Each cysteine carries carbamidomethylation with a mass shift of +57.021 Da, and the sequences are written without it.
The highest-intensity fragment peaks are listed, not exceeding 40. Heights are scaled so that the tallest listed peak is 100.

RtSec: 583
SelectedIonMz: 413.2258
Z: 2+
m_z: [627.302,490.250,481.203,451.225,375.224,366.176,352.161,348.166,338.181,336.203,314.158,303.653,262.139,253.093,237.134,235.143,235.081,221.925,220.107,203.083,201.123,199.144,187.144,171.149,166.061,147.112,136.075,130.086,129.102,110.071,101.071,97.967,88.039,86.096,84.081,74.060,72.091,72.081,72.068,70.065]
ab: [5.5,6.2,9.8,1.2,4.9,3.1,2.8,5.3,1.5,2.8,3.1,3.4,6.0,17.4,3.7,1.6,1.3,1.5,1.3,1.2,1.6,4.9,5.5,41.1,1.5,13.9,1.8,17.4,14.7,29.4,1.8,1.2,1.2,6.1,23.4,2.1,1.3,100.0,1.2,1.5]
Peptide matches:
  VVHDLDK (secure, 99%)
Modified residues: none; Formula: C36H60N10O12; Theoretical neutral mass: 824.4392 Da; Precursor mass error: -2.6 ppm; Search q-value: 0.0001; Species: Homo sapiens; Measured neutral mass: 824.437 Da
Fragment assignments: 147.112 (y1 +K), 262.139 (y2 +D), 375.224 (y3 +L), 490.250 (y4 +D), 627.302 (y5 +H), 314.158 (y5^2+), 199.144 (b2 +VV), 336.203 (b3 +H), 451.225 (b4 +D), 129.102 (y1-H2O), 130.086 (y1-NH3), 171.149 (a2), 237.134 (internal VH), 253.093 (internal HD), 352.161 (internal VHD), 366.176 (internal HDL), 481.203 (internal HDLD), 72.081 (V immonium), 84.081 (K-NH3 immonium), 86.096 (L/I immonium), 88.039 (D immonium), 110.071 (H immonium)

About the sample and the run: Organisms in this study: Caenorhabditis elegans and Homo sapiens. Digestion enzyme: trypsin. The mass spectrometer used was Q Exactive HF, with HCD as the fragmentation method.